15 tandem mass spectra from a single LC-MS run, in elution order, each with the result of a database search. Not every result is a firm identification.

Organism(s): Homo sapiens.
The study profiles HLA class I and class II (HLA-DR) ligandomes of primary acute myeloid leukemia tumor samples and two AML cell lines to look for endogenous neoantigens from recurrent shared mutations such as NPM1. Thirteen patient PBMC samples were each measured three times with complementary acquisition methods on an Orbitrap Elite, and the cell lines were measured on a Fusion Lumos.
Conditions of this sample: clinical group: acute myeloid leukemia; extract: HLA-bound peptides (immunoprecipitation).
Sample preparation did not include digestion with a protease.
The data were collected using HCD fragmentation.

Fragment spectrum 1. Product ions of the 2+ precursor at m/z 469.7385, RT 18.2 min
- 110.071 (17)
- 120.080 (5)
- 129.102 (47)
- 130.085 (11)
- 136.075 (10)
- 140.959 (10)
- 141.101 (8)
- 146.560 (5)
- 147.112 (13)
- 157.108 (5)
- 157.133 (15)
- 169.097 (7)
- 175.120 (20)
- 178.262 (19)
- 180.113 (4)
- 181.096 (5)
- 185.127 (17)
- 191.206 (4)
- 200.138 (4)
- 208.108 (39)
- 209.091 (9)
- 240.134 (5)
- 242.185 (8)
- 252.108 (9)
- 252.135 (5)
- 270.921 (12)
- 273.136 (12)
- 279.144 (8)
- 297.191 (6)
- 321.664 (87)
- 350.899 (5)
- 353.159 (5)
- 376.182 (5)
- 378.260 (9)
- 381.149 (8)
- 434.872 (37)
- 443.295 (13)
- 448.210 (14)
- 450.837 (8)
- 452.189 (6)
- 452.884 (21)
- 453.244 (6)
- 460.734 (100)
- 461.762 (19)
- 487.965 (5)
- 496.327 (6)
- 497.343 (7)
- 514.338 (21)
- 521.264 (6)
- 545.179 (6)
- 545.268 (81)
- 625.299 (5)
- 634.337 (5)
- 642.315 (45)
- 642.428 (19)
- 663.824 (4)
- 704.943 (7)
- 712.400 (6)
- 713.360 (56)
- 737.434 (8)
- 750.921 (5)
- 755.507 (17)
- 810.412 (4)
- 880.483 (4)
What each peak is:
| m/z | ion |
|---|---|
| 175.12 | y1 |
| 448.21 | y4 |
| 545.27 | y5 |
| 273.14 | y5^2 |
| 642.32 | y6 |
| 321.66 | y6^2 |
| 713.36 | y7 |
| 810.41 | y8 |
| 157.11 | y1-18 |
| 625.30 | y6-17 |
| 208.11 | b2-18 |
| 209.09 | b2-17 |
| 279.14 | b3-18 |
| 460.73 | precursor-18^2 |
| 141.10 | int PA-28 |
| 169.10 | int PA |
| 252.14 | int PPG |
Peptide candidates: {"QPAPPGSER": "98%"}
Apparently also in the isolation window: ALLKAPAKK, charge 2, m/z 470.32; its peaks: y1 147.11, b2 185.13, y4 443.30, b5 497.34, y5 514.34, y6 642.43

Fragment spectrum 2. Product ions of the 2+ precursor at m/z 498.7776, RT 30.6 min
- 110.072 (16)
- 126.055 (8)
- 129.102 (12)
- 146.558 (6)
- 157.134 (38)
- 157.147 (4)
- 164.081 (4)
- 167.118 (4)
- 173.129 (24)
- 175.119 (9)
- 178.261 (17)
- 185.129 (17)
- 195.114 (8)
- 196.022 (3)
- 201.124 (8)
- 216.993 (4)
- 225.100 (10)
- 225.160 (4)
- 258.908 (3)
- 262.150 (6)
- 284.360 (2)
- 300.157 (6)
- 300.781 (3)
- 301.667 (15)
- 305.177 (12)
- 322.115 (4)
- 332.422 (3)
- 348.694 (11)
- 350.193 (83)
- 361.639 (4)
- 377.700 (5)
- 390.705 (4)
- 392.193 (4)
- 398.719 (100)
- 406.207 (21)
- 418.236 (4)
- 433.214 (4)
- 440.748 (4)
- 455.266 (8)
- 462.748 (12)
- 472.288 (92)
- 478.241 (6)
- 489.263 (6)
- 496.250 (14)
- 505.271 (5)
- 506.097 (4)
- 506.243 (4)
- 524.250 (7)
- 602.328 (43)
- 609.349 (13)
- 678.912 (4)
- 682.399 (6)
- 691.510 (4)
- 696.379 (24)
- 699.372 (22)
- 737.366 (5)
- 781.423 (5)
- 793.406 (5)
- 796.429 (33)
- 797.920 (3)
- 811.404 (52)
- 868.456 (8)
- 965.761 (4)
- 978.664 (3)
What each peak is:
| m/z | ion |
|---|---|
| 175.12 | y1 |
| 418.24 | y4 |
| 505.27 | y5 |
| 602.33 | y6 |
| 301.67 | y6^2 |
| 699.37 | y7 |
| 350.19 | y7^2 |
| 796.43 | y8 |
| 398.72 | y8^2 |
| 201.12 | b2 |
| 173.13 | a2 |
Peptide candidates: {"TVPPPSVSGR": "98%"}
Apparently also in the isolation window: ALDSHPLSR, charge 2, m/z 498.27; its peaks: b2 185.13, y2 262.15, b3 300.16, y4 472.29, b5 524.25, y5 609.35, y6 696.38, y7 811.40

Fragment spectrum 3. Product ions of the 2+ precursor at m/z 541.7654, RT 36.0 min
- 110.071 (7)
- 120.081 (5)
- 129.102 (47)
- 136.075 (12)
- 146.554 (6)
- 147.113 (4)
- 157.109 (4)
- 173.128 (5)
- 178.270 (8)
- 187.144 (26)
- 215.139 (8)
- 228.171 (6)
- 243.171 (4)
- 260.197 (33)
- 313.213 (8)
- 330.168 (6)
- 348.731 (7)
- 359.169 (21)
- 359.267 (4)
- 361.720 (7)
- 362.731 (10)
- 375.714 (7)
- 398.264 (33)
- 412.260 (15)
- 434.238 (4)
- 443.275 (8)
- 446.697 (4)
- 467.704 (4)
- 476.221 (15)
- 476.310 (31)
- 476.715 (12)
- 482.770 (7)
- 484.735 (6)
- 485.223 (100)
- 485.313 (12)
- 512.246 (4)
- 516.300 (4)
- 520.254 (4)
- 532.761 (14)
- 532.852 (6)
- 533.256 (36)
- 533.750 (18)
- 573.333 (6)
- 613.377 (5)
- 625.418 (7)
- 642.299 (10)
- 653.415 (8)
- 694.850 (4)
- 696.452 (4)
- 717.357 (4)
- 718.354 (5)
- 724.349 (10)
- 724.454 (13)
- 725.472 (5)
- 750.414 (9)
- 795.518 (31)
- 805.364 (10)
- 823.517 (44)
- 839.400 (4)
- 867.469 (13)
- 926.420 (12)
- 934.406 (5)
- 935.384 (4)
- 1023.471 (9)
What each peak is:
| m/z | ion |
|---|---|
| 724.35 | y6 |
| 839.40 | y7 |
| 926.42 | y8 |
| 359.17 | b3 |
| 330.17 | b6^2 |
| 476.22 | b8^2 |
| 642.30 | b6-17 |
| 805.36 | b7-17 |
| 934.41 | b8-17 |
| 467.70 | b8-17^2 |
| 532.76 | precursor-18^2 |
| 533.26 | precursor-17^2 |
| 136.08 | imm(Y) |
Peptide candidates: {"RSDSGRYEL": "95%"}

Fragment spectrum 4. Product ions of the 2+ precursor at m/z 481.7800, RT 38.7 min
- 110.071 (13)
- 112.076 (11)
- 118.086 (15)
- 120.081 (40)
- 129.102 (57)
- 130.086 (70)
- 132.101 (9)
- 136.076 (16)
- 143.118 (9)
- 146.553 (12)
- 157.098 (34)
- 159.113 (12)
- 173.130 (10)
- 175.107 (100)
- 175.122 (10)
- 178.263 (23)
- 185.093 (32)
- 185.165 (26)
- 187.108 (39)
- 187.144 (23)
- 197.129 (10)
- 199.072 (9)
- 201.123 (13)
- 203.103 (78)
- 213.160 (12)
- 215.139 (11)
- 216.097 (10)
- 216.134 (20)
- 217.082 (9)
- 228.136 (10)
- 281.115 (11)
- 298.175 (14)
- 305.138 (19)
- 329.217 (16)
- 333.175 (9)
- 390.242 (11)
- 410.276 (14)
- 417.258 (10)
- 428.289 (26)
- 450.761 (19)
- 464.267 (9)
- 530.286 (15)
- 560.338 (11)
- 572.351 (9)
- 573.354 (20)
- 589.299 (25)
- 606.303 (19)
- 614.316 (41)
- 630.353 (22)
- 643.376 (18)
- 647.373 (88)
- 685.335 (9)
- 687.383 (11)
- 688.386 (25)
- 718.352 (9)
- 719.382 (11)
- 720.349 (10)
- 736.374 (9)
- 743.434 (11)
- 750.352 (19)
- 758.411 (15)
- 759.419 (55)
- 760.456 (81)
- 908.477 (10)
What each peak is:
| m/z | ion |
|---|---|
| 118.09 | y1 |
| 333.18 | y3 |
| 560.34 | y5 |
| 647.37 | y6 |
| 760.46 | y7 |
| 203.10 | b2 |
| 228.14 | y2-18 |
| 743.43 | y7-17 |
| 185.09 | b2-18 |
| 298.18 | b3-18 |
| 175.11 | a2 |
| 329.22 | int ISK |
| 428.29 | int ISKV |
Peptide candidates: {"TTISKVSQV": "95%"}

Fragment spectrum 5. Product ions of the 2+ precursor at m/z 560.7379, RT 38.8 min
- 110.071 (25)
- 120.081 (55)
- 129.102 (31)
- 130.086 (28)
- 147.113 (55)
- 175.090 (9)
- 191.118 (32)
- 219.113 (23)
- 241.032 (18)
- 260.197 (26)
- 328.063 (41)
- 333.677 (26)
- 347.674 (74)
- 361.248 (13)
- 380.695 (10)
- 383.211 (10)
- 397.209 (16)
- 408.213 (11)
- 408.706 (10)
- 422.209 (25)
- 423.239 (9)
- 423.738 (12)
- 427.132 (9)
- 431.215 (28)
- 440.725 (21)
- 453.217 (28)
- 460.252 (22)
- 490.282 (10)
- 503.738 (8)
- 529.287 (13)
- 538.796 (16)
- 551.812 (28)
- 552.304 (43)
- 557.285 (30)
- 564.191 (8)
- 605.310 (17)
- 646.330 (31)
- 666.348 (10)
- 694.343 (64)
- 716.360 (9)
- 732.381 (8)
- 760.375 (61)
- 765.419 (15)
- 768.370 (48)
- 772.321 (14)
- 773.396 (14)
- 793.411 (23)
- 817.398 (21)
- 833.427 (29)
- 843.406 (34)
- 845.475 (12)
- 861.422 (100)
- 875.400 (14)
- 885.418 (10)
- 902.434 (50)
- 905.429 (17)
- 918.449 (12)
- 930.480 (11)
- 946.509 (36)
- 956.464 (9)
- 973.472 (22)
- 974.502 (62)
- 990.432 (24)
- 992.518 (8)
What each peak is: -
Peptide candidates: no confident match

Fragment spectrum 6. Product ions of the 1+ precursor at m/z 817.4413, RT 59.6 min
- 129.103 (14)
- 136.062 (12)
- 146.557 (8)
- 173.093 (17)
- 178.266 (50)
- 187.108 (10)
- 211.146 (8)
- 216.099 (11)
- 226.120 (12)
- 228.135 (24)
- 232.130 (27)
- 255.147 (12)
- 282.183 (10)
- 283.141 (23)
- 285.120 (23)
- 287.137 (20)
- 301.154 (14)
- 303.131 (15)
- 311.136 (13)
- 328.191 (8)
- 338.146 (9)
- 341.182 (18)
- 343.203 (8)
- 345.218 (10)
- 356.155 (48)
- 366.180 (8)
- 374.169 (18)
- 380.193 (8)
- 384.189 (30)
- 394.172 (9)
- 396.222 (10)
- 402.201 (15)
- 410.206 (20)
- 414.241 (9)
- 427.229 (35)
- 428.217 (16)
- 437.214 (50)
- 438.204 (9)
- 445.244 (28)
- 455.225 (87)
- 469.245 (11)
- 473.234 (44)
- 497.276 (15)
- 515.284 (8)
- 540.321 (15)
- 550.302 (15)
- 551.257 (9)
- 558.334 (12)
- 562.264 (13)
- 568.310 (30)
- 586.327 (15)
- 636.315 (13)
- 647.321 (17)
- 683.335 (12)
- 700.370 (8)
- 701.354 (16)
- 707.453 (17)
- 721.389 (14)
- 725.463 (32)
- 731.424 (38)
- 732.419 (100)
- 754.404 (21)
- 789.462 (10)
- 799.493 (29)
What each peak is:
| m/z | ion |
|---|---|
| 232.13 | y2 |
| 345.22 | y3 |
| 173.09 | b2 |
| 287.14 | b4 |
| 374.17 | b5 |
| 473.23 | b6 |
| 586.33 | b7 |
| 700.37 | b8 |
| 356.16 | b5-18 |
| 455.23 | b6-18 |
| 568.31 | b7-18 |
| 683.34 | b8-17 |
| 445.24 | a6 |
| 216.10 | int TGG |
| 301.15 | int GGSV |
| 303.13 | int TGGS |
Peptide candidates: {"ATGGSVLNV": "60%", "ATQTAIAAA": "35%"}
The evidence is split between these peptides.

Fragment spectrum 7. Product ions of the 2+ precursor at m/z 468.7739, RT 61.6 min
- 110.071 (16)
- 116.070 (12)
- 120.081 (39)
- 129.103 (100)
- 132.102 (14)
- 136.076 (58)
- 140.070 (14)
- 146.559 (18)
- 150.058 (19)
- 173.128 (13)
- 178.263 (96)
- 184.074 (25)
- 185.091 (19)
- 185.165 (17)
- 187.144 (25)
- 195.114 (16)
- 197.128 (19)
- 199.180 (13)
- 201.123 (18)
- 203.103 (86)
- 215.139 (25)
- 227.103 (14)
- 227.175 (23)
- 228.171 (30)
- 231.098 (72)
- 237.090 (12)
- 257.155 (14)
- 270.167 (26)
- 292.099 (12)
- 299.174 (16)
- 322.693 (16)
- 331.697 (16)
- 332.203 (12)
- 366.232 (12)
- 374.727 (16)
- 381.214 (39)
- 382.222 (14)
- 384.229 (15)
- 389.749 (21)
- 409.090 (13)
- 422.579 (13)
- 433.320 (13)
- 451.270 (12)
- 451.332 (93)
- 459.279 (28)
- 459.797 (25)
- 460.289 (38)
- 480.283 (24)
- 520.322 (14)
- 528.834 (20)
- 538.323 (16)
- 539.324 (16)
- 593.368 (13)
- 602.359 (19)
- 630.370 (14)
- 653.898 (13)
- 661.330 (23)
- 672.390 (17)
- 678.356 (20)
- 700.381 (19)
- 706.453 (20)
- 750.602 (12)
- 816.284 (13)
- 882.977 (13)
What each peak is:
| m/z | ion |
|---|---|
| 381.21 | y3 |
| 480.28 | y4 |
| 593.37 | y5 |
| 706.45 | y6 |
| 231.10 | b2 |
| 538.32 | b5-18 |
| 203.10 | a2 |
| 120.08 | imm(F) |
Peptide candidates: {"ETLIVSKF": "45%", "TELLVKAY": "20%", "other": "35%"}
The evidence is split between these peptides.

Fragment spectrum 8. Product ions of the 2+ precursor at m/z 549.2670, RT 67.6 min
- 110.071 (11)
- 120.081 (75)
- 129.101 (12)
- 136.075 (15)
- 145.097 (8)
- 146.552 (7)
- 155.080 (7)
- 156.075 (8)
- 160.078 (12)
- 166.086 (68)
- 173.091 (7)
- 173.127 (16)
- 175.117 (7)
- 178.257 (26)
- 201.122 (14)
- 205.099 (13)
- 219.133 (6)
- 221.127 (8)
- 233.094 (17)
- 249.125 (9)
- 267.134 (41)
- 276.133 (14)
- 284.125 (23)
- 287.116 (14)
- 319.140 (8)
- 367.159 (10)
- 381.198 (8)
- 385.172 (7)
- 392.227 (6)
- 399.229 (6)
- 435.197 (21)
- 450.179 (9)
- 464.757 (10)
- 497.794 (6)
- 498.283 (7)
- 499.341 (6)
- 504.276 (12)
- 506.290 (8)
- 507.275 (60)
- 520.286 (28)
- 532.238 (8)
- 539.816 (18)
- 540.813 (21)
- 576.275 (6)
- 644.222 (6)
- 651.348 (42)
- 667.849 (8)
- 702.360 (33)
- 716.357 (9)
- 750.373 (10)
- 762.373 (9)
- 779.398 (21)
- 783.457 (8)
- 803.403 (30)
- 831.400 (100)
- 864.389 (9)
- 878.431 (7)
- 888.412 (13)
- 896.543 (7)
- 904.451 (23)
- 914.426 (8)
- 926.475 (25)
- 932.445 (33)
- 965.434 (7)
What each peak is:
| m/z | ion |
|---|---|
| 166.09 | y1 |
| 267.13 | y2 |
| 435.20 | b3 |
| 702.36 | b6 |
| 831.40 | b7 |
| 932.45 | b8 |
| 249.13 | y2-18 |
| 532.24 | y5-18 |
| 803.40 | a7 |
| 904.45 | a8 |
| 284.13 | int PGE |
| 385.17 | int PGET |
| 120.08 | imm(F) |
| 136.08 | imm(Y) |
Peptide candidates: {"DRYLPGETF": "75%", "other": "25%"}

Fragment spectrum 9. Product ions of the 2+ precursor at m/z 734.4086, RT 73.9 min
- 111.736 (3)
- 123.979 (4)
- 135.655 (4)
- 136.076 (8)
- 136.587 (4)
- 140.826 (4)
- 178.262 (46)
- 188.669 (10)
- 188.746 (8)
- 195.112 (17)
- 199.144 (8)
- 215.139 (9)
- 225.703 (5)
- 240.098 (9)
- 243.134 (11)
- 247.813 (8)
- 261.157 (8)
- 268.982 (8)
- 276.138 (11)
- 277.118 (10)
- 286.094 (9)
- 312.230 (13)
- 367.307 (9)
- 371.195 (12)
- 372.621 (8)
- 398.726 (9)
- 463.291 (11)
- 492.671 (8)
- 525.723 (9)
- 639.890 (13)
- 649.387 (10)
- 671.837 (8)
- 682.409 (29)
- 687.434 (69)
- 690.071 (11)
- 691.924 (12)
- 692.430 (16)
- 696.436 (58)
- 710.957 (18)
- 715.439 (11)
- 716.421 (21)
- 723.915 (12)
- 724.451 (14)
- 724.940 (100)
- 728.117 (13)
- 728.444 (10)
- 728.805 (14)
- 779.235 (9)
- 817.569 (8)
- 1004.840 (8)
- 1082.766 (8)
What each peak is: -
Peptide candidates: unassigned

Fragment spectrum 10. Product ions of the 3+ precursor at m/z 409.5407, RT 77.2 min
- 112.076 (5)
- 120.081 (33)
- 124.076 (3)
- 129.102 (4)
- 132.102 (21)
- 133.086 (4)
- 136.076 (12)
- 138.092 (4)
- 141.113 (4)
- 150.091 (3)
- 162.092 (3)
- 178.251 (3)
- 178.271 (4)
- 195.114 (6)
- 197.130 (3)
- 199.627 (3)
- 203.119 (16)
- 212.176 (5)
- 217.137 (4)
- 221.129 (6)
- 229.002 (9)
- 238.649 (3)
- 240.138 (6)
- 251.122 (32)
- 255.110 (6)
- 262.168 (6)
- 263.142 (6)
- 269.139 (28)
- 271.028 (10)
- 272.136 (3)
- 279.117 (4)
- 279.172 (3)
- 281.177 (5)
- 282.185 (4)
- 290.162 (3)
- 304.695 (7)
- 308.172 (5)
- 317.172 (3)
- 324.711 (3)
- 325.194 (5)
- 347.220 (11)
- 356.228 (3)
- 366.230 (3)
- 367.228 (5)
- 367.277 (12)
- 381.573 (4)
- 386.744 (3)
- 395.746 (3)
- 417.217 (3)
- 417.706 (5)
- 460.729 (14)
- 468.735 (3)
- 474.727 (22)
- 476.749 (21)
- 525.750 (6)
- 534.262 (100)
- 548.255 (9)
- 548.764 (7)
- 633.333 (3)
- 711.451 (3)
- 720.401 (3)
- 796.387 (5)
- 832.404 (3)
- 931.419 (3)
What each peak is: -
Peptide candidates: unidentified

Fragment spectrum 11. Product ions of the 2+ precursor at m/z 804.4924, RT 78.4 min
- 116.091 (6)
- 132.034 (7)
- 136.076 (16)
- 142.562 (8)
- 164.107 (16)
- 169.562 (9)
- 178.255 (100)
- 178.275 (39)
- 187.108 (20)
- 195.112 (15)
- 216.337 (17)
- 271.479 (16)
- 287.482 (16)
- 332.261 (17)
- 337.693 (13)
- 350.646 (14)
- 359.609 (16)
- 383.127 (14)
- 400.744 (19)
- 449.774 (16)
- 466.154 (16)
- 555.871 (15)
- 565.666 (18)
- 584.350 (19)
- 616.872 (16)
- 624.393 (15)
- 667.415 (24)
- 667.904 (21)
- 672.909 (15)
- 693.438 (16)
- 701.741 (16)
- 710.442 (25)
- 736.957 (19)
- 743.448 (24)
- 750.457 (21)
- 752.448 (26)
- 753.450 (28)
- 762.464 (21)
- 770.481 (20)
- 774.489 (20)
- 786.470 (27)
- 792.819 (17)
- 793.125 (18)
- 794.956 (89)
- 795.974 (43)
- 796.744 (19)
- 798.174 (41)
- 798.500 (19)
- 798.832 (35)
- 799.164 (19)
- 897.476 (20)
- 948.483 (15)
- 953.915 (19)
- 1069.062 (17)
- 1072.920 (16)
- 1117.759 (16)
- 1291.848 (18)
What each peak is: -
Peptide candidates: unknown

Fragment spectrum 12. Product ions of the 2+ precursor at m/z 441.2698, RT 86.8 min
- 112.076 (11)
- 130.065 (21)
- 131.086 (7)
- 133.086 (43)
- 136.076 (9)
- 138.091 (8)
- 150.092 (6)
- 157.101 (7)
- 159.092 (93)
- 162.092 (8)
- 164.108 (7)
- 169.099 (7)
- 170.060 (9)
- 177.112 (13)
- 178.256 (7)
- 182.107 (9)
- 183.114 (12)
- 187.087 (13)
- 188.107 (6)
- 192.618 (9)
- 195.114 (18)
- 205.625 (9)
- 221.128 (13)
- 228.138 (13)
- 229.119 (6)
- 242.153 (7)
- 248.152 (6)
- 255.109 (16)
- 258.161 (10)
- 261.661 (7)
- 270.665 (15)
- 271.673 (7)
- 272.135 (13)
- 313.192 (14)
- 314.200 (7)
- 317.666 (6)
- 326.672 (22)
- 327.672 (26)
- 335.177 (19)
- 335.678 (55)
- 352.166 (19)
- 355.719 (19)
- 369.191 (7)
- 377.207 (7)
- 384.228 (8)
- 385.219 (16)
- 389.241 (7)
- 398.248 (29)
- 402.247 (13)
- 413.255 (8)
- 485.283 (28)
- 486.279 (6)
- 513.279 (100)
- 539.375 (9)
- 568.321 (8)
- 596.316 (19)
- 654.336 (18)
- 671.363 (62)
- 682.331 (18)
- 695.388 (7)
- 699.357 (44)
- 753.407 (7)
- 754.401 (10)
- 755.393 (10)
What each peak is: -
Peptide candidates: none found

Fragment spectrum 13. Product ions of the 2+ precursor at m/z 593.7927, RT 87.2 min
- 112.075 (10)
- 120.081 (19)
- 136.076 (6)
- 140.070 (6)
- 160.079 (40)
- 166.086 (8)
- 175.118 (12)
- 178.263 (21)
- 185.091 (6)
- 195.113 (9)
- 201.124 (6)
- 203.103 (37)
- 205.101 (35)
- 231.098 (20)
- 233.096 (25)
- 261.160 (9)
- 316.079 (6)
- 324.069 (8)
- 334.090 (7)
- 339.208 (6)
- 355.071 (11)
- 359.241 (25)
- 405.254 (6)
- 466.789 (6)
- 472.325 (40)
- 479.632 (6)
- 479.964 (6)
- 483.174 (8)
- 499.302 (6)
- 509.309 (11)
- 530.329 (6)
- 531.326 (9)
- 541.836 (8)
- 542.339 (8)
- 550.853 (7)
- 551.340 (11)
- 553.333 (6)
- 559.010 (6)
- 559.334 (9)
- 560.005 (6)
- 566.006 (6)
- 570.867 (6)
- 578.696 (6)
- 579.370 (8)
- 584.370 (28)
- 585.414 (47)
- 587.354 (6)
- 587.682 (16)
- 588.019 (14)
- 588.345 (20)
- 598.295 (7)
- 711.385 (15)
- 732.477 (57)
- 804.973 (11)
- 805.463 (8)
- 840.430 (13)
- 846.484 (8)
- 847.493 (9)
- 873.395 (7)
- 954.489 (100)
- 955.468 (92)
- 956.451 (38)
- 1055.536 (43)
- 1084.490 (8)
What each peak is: -
Peptide candidates: unidentified

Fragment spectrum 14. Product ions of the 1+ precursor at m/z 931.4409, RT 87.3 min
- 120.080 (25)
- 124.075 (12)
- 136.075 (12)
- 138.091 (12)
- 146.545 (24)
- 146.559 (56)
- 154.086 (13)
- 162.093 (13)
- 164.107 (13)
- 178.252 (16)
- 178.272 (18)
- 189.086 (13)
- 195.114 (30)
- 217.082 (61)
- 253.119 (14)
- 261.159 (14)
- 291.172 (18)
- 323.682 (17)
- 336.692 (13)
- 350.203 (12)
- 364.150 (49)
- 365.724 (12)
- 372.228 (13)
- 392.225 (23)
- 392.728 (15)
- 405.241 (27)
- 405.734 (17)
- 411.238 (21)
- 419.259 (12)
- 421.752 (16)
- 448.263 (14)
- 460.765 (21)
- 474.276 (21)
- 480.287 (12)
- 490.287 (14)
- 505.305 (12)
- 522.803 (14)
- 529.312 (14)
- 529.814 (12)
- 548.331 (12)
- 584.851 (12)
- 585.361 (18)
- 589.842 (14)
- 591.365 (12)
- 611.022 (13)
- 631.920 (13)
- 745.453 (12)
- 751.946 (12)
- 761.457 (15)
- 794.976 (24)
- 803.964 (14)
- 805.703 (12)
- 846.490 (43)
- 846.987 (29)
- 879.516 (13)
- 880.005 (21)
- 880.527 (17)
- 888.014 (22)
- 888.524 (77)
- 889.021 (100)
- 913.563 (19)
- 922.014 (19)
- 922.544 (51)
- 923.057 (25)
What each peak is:
| m/z | ion |
|---|---|
| 253.12 | y2 |
| 217.08 | b2 |
| 364.15 | b3 |
| 189.09 | a2 |
| 120.08 | imm(F) |
Peptide candidates: {"SEFLTTSF": "65%", "other": "35%"}

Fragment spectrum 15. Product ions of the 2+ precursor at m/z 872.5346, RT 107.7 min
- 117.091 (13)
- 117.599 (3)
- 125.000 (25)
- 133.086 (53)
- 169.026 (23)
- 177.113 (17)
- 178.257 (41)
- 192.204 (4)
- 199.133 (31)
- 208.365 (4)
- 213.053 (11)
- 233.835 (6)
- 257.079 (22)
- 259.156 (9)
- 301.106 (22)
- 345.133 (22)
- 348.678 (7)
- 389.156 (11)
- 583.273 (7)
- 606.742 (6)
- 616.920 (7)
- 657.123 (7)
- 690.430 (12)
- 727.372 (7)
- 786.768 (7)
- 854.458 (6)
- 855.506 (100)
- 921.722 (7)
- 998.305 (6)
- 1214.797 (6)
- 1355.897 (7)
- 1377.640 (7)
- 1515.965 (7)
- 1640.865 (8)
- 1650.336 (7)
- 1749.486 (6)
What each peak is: -
Peptide candidates: none found